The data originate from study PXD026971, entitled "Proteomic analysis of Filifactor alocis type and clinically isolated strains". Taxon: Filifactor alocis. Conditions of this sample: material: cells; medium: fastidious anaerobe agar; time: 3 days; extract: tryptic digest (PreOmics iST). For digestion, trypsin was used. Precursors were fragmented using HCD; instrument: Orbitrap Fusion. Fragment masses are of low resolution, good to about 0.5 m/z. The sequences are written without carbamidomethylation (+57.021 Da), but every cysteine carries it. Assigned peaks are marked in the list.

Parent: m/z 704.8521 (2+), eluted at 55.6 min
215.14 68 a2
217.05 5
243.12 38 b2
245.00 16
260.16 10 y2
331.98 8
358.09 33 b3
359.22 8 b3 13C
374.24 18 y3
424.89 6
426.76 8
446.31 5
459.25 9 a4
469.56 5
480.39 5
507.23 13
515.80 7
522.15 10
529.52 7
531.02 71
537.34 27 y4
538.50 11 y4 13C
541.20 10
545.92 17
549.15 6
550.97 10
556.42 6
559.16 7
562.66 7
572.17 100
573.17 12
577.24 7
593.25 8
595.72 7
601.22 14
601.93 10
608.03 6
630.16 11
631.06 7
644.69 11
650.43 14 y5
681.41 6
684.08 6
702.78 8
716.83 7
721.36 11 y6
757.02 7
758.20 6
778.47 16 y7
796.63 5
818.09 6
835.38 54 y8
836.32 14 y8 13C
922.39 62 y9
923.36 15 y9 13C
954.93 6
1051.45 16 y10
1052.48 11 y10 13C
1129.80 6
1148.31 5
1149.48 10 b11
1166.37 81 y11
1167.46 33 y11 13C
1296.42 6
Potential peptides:
- LEDESGGAIYNIK [near certain]
Modifications: none
Molecular formula: C61H97N15O23
Theoretical neutral mass: 1407.6882 Da
Mass error: +1.0 ppm
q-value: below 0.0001
Organism: Filifactor alocis
Observed mass: 1407.690 Da